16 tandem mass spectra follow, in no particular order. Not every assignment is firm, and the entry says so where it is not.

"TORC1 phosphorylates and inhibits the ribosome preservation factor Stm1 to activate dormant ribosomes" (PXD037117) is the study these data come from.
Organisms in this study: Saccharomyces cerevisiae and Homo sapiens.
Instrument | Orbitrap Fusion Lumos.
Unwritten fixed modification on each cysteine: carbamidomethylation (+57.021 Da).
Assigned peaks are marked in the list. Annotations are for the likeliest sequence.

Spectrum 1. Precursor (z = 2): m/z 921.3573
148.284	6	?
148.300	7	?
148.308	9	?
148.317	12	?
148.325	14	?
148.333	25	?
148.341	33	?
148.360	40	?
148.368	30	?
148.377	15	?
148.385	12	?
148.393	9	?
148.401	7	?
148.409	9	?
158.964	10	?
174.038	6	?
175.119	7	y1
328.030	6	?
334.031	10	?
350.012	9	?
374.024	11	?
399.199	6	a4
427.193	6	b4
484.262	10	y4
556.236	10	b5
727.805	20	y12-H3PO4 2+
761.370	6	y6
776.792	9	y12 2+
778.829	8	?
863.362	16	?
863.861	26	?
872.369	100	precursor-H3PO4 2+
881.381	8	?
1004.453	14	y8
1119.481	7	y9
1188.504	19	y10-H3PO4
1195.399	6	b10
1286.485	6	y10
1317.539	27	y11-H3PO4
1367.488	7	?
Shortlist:
#1 STTHES[Phospho]DNENYHTAR, very high, 99%
Precursor error: -0.7 ppm

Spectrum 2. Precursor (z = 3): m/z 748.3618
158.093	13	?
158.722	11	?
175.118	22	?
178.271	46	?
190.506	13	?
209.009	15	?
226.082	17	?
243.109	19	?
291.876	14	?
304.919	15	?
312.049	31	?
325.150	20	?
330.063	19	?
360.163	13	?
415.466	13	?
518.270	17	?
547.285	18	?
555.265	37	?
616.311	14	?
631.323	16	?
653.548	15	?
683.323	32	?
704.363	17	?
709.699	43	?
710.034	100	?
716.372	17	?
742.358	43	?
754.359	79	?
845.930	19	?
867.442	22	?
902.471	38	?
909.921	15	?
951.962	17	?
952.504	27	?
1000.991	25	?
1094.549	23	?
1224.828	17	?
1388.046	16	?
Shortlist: no peptide assigned

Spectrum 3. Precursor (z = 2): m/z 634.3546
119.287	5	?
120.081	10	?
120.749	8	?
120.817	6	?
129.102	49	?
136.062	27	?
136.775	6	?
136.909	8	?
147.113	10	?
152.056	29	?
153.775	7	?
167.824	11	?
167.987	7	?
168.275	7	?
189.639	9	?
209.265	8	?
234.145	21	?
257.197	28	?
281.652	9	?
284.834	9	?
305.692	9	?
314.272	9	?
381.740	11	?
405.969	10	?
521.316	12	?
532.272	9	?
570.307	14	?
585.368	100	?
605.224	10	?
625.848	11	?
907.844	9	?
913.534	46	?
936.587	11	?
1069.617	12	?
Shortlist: unknown

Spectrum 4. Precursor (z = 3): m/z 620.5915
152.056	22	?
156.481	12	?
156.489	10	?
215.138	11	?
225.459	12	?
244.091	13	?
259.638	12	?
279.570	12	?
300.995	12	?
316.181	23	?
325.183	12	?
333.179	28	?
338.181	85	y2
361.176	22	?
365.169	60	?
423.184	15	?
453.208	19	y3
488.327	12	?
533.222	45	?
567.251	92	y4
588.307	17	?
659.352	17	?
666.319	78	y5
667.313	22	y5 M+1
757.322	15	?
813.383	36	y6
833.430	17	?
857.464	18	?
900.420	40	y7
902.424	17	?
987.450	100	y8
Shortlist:
#1 EAS[Phospho]KS[Phospho]PISSFVNDYR, very high, 98%
Precursor error: -0.7 ppm

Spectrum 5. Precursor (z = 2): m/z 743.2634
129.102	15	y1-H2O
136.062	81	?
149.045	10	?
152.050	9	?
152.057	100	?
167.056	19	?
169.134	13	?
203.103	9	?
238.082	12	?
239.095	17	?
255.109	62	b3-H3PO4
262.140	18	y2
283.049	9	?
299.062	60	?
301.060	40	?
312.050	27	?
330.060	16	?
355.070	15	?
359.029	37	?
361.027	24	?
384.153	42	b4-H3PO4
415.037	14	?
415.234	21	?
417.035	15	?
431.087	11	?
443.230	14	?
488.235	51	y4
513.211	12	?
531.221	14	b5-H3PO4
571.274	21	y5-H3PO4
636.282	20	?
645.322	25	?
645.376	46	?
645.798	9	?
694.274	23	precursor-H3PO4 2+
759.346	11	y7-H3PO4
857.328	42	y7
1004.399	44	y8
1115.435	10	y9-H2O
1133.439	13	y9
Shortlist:
#1 S[Phospho]ANEFSTT[Phospho]PEDK, high, 95%
Precursor error: +0.9 ppm

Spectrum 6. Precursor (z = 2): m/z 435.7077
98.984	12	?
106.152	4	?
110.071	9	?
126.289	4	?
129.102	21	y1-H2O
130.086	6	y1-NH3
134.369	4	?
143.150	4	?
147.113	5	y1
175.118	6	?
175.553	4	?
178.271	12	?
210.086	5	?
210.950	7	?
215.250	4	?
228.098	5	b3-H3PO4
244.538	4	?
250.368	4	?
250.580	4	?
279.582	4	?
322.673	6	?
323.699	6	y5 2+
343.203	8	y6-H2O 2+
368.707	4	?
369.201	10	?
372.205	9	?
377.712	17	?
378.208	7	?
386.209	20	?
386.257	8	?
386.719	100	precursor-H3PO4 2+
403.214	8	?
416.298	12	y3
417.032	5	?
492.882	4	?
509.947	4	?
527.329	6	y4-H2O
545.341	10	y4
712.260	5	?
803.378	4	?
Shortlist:
#1 S[Phospho]GTEIRK, moderate, 70%
#2 SGT[Phospho]EIRK, very low, 30%
The peaks do not settle the modification site.

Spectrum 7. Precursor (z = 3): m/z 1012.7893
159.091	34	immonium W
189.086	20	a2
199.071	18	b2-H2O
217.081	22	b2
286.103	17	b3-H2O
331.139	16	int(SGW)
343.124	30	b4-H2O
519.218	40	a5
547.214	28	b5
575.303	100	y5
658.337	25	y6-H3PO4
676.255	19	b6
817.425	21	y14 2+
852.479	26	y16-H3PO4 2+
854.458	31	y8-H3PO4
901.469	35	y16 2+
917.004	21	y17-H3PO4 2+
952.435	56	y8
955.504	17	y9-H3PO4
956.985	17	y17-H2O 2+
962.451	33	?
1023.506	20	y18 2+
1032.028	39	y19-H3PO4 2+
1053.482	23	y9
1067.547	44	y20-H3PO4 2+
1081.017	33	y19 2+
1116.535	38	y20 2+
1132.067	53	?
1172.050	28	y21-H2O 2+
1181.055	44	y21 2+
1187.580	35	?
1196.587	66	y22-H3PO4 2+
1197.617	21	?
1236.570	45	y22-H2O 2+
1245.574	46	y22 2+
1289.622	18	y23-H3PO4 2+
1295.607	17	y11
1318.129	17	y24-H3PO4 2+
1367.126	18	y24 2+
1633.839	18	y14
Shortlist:
#1 DTSGWEEADDEPAPIKIETPVT[Phospho]PTETK, very high, 98%
Precursor error: -2.5 ppm

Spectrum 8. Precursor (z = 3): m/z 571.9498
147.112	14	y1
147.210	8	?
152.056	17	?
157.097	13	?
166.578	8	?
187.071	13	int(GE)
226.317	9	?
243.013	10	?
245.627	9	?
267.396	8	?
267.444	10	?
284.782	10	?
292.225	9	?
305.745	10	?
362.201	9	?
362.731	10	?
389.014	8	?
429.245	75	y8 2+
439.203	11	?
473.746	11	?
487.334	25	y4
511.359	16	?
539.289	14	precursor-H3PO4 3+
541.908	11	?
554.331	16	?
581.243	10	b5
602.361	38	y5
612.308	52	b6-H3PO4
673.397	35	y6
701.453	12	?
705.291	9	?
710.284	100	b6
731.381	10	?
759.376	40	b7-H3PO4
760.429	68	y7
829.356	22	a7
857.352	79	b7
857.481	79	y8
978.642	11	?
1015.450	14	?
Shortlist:
#1 RSS[Phospho]IGEFPSADALRK, low, 50%
#2 RS[Phospho]SIGEFPSADALRK, low, 50%
The peaks do not settle the modification site.

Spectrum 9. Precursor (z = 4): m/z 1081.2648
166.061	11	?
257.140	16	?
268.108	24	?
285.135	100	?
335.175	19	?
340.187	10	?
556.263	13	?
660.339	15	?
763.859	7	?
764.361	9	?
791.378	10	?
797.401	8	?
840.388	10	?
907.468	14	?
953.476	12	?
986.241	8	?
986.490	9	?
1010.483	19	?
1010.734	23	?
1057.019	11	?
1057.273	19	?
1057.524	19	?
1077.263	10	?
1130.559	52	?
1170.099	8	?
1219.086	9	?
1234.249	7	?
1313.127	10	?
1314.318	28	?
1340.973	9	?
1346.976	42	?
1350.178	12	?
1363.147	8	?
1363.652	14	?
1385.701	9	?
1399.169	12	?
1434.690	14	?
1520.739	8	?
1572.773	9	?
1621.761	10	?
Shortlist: unassigned

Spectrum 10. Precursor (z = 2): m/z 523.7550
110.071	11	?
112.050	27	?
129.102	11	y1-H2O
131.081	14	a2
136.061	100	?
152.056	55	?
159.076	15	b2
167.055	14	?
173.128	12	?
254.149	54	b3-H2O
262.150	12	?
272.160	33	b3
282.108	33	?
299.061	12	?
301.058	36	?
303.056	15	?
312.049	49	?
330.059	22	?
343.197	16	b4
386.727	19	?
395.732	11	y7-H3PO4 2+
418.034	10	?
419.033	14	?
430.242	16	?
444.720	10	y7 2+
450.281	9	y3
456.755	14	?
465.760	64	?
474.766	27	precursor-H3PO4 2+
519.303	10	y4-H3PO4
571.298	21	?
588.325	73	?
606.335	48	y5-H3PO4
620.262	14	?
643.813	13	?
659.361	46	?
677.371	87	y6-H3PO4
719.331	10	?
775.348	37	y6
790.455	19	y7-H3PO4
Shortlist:
#1 ASIASS[Phospho]FRK, high, 95%
Precursor error: -0.3 ppm

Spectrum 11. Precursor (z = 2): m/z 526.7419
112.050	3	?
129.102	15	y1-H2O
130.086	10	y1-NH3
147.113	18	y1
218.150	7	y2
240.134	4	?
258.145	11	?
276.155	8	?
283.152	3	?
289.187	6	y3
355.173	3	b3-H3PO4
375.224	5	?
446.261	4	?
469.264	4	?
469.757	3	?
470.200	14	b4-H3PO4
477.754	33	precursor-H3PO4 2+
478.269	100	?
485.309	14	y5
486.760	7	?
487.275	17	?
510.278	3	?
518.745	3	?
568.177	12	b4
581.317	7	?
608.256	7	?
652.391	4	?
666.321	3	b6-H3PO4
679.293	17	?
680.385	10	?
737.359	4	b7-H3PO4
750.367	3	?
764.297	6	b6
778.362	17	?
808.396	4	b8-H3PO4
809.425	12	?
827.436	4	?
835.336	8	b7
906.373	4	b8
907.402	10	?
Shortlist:
#1 RES[Phospho]DPVAAK, very high, 99%
Precursor error: -0.7 ppm

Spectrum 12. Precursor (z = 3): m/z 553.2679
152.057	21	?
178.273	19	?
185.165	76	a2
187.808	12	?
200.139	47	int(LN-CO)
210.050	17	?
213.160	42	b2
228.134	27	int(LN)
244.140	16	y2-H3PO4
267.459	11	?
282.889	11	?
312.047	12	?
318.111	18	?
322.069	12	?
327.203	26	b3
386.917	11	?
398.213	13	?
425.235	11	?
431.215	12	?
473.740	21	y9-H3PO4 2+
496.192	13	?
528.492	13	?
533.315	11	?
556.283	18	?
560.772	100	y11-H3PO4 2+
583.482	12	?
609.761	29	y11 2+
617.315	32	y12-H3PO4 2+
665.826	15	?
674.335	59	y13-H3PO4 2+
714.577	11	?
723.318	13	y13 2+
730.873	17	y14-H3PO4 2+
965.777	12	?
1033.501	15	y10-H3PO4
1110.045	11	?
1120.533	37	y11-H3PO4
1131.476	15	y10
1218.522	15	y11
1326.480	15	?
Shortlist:
#1 VLNISSSTGQNSKS[Phospho]R, moderate, 75%
#2 VLNISSSTGQNS[Phospho]KSR, very low, 20%
The peaks do not settle the modification site.

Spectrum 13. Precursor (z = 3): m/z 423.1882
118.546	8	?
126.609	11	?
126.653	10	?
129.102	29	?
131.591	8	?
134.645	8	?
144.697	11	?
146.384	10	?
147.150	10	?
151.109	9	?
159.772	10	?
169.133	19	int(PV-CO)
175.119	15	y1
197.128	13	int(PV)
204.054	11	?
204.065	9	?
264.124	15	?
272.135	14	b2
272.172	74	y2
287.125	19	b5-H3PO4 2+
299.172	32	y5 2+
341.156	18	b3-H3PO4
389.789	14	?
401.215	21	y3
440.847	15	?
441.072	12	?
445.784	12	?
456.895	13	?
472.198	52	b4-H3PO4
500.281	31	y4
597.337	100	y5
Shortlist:
#1 RDS[Phospho]MTPVEPR, high, 85%
#2 RDSMT[Phospho]PVEPR, very low, 15%
The peaks do not settle the modification site.
Precursor error: -0.0 ppm

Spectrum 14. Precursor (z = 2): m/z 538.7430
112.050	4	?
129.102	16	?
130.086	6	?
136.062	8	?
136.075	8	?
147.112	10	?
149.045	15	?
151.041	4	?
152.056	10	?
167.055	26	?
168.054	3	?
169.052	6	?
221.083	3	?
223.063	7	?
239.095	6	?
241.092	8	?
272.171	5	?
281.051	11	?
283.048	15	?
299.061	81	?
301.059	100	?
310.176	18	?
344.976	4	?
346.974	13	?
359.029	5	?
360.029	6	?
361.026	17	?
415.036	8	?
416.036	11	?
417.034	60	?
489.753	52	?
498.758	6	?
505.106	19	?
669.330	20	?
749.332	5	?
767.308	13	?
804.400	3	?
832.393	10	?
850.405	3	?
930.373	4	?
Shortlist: no reliable match

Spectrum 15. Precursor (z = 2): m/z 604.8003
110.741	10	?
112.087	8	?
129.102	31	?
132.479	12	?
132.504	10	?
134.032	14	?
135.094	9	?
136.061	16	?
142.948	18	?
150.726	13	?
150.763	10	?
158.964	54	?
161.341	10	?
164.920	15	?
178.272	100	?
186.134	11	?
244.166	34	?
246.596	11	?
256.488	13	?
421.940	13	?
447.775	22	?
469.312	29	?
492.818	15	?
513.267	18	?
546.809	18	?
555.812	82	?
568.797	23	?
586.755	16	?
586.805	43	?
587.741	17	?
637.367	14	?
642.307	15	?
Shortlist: no reliable match

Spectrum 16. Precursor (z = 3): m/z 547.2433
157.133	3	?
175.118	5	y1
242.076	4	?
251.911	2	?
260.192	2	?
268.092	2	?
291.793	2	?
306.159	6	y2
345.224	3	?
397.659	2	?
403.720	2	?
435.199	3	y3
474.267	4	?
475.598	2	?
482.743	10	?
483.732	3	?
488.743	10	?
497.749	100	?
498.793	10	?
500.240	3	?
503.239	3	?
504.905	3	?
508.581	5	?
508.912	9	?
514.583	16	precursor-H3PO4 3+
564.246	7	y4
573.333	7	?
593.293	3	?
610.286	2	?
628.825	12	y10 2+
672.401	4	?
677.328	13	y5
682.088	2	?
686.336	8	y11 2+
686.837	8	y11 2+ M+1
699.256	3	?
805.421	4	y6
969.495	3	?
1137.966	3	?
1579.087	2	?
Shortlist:
#1 S[Phospho]TDNSHLKLEEMR, moderate, 75%
#2 ST[Phospho]DNSHLKLEEMR, very low, 25%
The peaks do not settle the modification site.